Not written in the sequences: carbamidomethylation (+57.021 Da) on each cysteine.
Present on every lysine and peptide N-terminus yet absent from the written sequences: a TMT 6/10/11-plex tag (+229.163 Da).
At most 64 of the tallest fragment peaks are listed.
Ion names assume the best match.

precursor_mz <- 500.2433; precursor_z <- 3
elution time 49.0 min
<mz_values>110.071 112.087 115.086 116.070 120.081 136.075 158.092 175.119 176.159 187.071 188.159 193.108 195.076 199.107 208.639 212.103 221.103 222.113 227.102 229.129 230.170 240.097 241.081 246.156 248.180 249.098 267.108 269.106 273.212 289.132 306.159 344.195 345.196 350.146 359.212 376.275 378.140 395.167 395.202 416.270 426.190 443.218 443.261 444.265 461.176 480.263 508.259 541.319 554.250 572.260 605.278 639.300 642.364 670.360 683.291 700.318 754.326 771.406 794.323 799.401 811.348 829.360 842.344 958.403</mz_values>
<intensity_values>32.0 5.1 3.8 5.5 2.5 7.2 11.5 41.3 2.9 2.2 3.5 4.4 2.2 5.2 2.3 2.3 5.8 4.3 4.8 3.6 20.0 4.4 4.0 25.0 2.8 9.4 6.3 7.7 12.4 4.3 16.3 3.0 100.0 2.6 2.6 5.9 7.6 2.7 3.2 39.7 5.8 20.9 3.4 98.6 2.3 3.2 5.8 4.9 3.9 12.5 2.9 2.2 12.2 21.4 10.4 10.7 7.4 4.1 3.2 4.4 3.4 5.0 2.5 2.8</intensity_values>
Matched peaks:
- imm. H, 110.071
- imm. R-NH3, 112.087
- y1-NH3, 158.092
- y1, 175.119
- int(PE-CO), 199.107
- y3++, 222.113
- int(PE), 227.102
- whole tag, 230.170
- int(EH-H2O), 249.098
- int(EH), 267.108
- int(HM), 269.106
- y2-NH3, 289.132
- y2, 306.159
- b1, 345.196
- int(QEH), 395.167
- a2, 416.270
- y3-NH3, 426.190
- y3, 443.218
- b2, 444.265
- b3, 541.319
- y4-H2O, 554.250
- y4, 572.260
- a4, 642.364
- b4, 670.360
- y5-NH3, 683.291
- y5, 700.318
- a5, 771.406
- b5, 799.401
- y6-H2O, 811.348
- y6, 829.360
- y7, 958.403
Top candidate: DVPEEQEHMR (prob. 99%)
Mass error: -0.3 ppm
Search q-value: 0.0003
Protein's organism: Homo sapiens
Neutral mass: 1497.708 Da

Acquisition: Material from Homo sapiens was analysed. Four biliary tract cancer cell lines were treated with the LAT1-specific inhibitor JPH203 to examine changes in protein expression and phosphorylation signalling. Treated and control samples of each cell line were labelled with tandem mass tags and analysed as whole proteome and as IMAC-enriched phosphoproteome, each labelled set split into several fractions. Experimental condition: strain: KKU-100; material: biliary tract cancer cells; extract: whole proteome. Proteins were cut into peptides with trypsin. Note that the instrument was Q Exactive.